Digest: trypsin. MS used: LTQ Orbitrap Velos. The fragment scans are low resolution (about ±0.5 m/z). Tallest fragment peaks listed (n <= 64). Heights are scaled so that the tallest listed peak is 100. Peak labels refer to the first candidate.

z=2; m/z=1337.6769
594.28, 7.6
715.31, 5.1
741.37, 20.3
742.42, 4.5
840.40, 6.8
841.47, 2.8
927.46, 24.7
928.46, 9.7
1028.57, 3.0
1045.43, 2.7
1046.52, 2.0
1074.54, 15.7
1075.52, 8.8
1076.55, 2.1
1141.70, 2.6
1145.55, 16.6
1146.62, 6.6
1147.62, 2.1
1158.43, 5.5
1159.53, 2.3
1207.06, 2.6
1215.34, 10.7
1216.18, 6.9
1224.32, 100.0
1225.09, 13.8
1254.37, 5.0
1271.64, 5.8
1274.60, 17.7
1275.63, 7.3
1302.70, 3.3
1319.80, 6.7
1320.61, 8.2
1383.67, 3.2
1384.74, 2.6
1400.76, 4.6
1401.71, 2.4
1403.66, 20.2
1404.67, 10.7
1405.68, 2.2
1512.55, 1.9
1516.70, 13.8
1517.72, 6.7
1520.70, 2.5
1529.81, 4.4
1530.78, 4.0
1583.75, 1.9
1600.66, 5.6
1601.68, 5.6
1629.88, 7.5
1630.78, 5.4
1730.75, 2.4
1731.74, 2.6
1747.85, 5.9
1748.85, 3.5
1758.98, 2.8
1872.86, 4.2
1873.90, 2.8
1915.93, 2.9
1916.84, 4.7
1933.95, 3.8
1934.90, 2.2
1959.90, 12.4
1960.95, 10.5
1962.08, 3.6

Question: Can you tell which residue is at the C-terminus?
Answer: Residue: arginine (R).

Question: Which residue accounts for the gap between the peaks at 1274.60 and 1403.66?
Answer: A gap of 129.06 fits glutamate (E), residue mass 129.04.

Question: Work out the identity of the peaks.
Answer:
- y5, 594.28
- b6, 715.31
- y6, 741.37
- y6 13C, 742.42
- y7, 840.40
- y7 13C, 841.47
- y8, 927.46
- y8 13C, 928.46
- b9-NH3, 1028.57
- b9, 1045.43
- b9 13C, 1046.52
- y9, 1074.54
- y9 13C, 1075.52
- y10, 1145.55
- y10 13C, 1146.62
- b10, 1158.43
- b10 13C, 1159.53
- y21-H2O(2+), 1215.34
- y21(2+), 1224.32
- b11, 1271.64
- y11, 1274.60
- y11 13C, 1275.63
- b12-NH3, 1383.67
- b12-NH3 13C, 1384.74
- b12, 1400.76
- b12 13C, 1401.71
- y12, 1403.66
- y12 13C, 1404.67
- b13-NH3, 1512.55
- y13, 1516.70
- y13 13C, 1517.72
- b13, 1529.81
- b13 13C, 1530.78
- b14-NH3, 1583.75
- b14, 1600.66
- b14 13C, 1601.68
- y14, 1629.88
- y14 13C, 1630.78
- b15-NH3, 1730.75
- b15-NH3 13C, 1731.74
- b15, 1747.85
- b15 13C, 1748.85
- y15, 1758.98
- y16, 1872.86
- y16 13C, 1873.90
- b17-H2O, 1915.93
- b17-NH3, 1916.84
- b17, 1933.95
- b17 13C, 1934.90
- y17, 1959.90
- y17 13C, 1960.95

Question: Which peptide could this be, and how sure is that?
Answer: NLPQYVSNELLEEAFSVFGQVER(+6)
Probability correct: 0.99
Runners-up: nothing close

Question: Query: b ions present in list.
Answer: b6, b9, b10, b11, b12, b13, b14, b15 and b17.

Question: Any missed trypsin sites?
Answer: No site was missed.

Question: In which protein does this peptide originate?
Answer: Non-POU domain-containing octamer-binding protein (NONO, Q15233), residues 154 to 176.